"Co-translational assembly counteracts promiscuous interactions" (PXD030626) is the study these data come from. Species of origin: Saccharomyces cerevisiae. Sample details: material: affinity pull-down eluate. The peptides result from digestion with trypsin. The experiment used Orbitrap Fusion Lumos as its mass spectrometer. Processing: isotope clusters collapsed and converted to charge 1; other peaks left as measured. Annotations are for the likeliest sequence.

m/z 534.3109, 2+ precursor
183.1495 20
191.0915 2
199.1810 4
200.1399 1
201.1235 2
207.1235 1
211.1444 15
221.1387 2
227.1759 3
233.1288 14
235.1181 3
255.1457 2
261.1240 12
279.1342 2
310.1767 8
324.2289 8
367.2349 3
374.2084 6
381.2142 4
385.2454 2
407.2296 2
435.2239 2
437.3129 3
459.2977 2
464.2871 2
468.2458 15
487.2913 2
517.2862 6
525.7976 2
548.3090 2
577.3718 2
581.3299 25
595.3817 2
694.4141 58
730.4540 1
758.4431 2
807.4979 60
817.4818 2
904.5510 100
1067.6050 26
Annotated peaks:
310.1767 → y2
381.2142 → y3
468.2458 → y4
581.3299 → y5
694.4141 → y6
807.4979 → y7
904.5510 → y8
261.1240 → b2
374.2084 → b3
487.2913 → b4
758.4431 → b7
233.1288 → a2
459.2977 → a4
730.4540 → a7
525.7976 → p-NH3^2
183.1495 → internal PL-CO
199.1810 → internal LL-CO
201.1235 → internal LS
211.1444 → internal PL
227.1759 → internal LL
324.2289 → internal PLL
385.2454 → internal LLSA
435.2239 → internal LSAY
437.3129 → internal PLLL
595.3817 → internal PLLLSA
Leading candidate: YPLLLSAYK
Assignment confidence: very strong
Also possible: nothing close
PTMs: none
Calculated mass: 1066.6063 Da
Precursor mass error: +0.9 ppm
Share of listed intensity explained: 86%
Bonds covered: 7 of 8
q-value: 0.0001
Protein match: Golgin IMH1 (IMH1, Q06704)
Residues: 58-66
Organism: Saccharomyces cerevisiae
Precursor neutral mass: 1066.607 Da
Residues whose order the peaks leave open: Y8-K9